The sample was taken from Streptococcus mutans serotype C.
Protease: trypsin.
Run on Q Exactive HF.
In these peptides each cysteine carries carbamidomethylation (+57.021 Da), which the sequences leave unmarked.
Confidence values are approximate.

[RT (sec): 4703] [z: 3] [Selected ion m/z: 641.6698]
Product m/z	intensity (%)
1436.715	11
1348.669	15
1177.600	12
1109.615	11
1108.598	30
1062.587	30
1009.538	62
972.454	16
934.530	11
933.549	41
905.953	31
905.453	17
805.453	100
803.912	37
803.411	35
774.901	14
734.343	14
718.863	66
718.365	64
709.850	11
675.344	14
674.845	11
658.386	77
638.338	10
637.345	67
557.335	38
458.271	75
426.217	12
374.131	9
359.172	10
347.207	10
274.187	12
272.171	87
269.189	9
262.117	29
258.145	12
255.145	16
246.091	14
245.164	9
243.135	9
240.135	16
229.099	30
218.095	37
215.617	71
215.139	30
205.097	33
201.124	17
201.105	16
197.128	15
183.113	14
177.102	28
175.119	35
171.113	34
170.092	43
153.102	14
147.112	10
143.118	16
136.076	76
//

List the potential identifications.
LGFGLSGNDEKFTVSVPR [0.99]

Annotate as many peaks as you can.
143.118,a(2)
153.102,b(2)-18
171.113,b(2)
175.119,y(1)
177.102,int. GF-28
183.113,int. LS-18
197.128,int. VP
201.124,int. LS
205.097,int. GF
240.135,int. EK-18
255.145,y(2)-17
258.145,int. EK
262.117,int. GFG
272.171,y(2)
374.131,int. SGND
458.271,y(4)
557.335,y(5)
658.386,y(6)
674.845,y(12)^2
675.344,y(12)^2+i
709.850,y(13)-17^2
718.365,y(13)^2
718.863,y(13)^2+i
774.901,y(14)^2
803.411,y(15)^2
803.912,y(15)^2+i
805.453,y(7)
905.453,y(17)^2
905.953,y(17)^2+i
933.549,y(8)
1062.587,y(9)
1348.669,y(12)

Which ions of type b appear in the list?
b2.

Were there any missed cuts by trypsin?
The sequence shows 1: after K11.

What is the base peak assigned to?
At m/z 805.453 the ion is y(7), which denotes the last 7 residues (FTVSVPR), charge 1+.